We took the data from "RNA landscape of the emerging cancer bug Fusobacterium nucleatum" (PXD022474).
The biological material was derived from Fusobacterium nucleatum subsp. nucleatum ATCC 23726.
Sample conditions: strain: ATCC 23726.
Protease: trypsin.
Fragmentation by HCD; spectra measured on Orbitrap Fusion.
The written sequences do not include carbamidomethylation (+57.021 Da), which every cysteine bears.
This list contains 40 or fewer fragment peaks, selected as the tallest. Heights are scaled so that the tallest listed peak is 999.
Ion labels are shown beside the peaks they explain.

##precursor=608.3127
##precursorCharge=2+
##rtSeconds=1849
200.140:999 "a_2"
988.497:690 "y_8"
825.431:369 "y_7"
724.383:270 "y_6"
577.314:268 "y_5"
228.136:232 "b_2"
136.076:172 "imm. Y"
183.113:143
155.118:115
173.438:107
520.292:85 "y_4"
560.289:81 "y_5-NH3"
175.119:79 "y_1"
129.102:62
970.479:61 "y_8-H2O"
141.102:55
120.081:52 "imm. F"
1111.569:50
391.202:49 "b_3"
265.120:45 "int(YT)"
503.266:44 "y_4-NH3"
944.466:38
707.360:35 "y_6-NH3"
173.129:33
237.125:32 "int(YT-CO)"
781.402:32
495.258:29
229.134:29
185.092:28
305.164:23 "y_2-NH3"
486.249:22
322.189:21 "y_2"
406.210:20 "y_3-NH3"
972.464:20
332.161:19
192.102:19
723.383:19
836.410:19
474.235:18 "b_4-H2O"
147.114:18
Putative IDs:
- NIYTFGPTFR 0.99
PTMs: none; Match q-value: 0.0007; Measured neutral mass: 1214.611 Da